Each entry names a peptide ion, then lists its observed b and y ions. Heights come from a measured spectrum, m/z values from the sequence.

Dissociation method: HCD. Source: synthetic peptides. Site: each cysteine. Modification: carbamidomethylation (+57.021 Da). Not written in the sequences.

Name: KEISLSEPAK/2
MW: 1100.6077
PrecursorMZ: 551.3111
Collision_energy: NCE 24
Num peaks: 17
147.113 150 y1
218.150 30 y2
258.145 100 b2
315.203 490 y3
371.229 190 b3
444.245 50 y4
458.261 50 b4
531.277 190 y5
571.345 110 b5
644.361 100 y6
658.377 40 b6
731.393 490 y7
787.420 340 b7
844.477 759 y8
884.472 20 b8
955.509 230 b9
973.520 999 y9

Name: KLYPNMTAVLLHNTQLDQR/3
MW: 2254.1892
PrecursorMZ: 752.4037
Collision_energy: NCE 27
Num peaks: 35
175.119 120 y1
242.186 100 b2
303.178 789 y2
405.250 370 b3
418.204 30 y3
506.252 290 y8^2
509.773 40 b9^2
531.289 30 y4
562.794 50 y9^2
566.315 40 b10^2
616.345 20 b5
619.336 30 y10^2
659.347 60 y5
668.870 30 y11^2
691.387 90 b12^2
704.389 20 y12^2
747.386 150 b6
748.408 110 b13^2
754.913 50 y13^2
760.395 140 y6
798.932 50 b14^2
820.433 60 y14^2
862.961 40 b15^2
874.438 340 y7
919.471 110 b8
925.981 999 y16^2
977.017 360 b17^2
1007.512 480 y17^2
1011.497 260 y8
1018.539 100 b9
1064.054 180 y18^2
1124.581 90 y9
1131.623 90 b10
1237.665 60 y10
1244.707 80 b11

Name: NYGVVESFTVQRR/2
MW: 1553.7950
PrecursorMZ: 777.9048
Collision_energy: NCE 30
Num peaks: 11
175.119 519 y1
278.114 969 b2
335.135 999 b3
434.203 569 b4
447.251 789 y7^2
561.307 210 y9^2
639.352 579 y11^2
720.883 340 y12^2
893.495 260 y7
1121.606 210 y9
1380.691 300 b12

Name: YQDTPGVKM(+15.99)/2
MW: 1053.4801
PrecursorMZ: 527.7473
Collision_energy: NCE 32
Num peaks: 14
166.053 280 y1
274.149 50 y5^2
292.129 440 b2
294.148 400 y2
393.217 60 y3
407.156 190 b3
446.216 30 y8^2
450.238 90 y4
508.204 60 b4
547.291 999 y5
648.339 230 y6
763.365 569 y7
889.441 40 b8
891.424 80 y8

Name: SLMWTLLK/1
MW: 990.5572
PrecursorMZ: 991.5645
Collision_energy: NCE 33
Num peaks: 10
147.113 579 y1
201.123 639 b2
260.197 549 y2
332.164 709 b3
373.281 480 y3
474.329 999 y4
518.243 440 b4
619.291 450 b5
660.408 430 y5
791.448 410 y6

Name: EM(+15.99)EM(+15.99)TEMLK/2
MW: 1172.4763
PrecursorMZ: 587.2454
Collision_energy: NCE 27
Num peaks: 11
147.113 819 y1
260.197 529 y2
277.085 280 b2
391.237 440 y3
406.128 20 b3
449.206 90 y7^2
520.280 310 y4
522.724 220 y8^2
621.328 809 y5
768.363 440 y6
897.406 999 y7

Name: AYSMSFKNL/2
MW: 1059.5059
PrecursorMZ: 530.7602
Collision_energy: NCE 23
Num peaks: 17
132.102 70 y1
235.108 430 b2
246.145 70 y2
322.140 200 b3
374.240 70 y3
413.710 40 y7^2
453.180 20 b4
465.213 30 b8^2
495.242 60 y8^2
521.308 110 y4
608.340 330 y5
687.281 20 b6
739.381 200 y6
815.376 40 b7
826.413 999 y7
929.419 90 b8
989.476 30 y8

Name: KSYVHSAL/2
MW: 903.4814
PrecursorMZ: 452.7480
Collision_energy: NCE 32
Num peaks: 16
132.102 421 y1
203.139 302 y2
216.134 79 b2
290.171 92 y3
308.166 999 b5^2
351.682 842 b6^2
379.198 92 b3
387.201 250 b7^2
427.230 842 y4
478.266 368 b4
526.298 158 y5
615.325 342 b5
689.362 118 y6
702.357 79 b6
773.394 53 b7
776.394 408 y7